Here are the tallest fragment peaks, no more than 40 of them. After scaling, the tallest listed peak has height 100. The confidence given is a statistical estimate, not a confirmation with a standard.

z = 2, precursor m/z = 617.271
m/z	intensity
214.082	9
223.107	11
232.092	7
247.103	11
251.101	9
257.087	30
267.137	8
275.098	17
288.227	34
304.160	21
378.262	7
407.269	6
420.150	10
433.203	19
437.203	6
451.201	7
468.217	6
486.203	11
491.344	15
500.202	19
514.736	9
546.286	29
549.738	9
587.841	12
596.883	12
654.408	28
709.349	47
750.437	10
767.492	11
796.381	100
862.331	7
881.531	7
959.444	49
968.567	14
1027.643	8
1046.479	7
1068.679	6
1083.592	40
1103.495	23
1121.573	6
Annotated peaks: 304.160 y2 +ER | 433.203 y3 +E | 546.286 y4 +L | 709.349 y5 +Y | 796.381 y6 +S | 959.444 y7 +Y | 1046.479 y8 +S | 1103.495 y9 +G | 275.098 b3 +(carb)-SGS | 514.736 y8-H2O^2 | 257.087 b3-H2O | 420.150 b4-H2O | 247.103 a3 | 223.107 SY-CO internal | 251.101 SY internal
Likeliest peptide: (carb)-SGSYSYLEER
Probability correct: 0.99
Formula: C52H76N14O21
Calculated monoisotopic mass: 1232.5309 Da
Observed mass: 1232.527 Da

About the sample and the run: Species of origin: Homo sapiens. Recorded for this sample: strain: BT-474; material: cultured breast cancer cells; extract: full proteome, hydrophilic strong anion exchange fractionation; fraction: 18. The protease here was trypsin. How were the ions fragmented? By HCD.